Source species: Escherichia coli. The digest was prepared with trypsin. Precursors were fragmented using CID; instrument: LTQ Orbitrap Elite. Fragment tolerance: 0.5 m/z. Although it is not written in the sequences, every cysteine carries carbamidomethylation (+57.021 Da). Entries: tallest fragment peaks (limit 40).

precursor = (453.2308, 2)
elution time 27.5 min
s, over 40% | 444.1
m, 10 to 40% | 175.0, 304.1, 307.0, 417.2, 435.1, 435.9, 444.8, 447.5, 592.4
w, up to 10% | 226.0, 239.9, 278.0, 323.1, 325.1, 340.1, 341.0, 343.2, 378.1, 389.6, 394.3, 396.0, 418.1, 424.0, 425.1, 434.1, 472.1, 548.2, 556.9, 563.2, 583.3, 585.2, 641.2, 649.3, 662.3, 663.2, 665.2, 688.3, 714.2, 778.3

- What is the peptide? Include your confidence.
  QQTMLER
Probability: 0.99

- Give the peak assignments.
  175.0 = y1; 239.9 = b2-17; 304.1 = y2; 325.1 = y5^2+; 340.1 = b3-18; 341.0 = b3-17; 417.2 = y3; 418.1 = y3 13C; 444.1 = precursor-18^2+; 472.1 = b4-17; 548.2 = y4; 585.2 = b5-17; 649.3 = y5; 714.2 = b6-17

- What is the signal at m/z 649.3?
  The peak at m/z 649.3 belongs to y5, i.e. the last 5 residues (TMLER), charge 1+.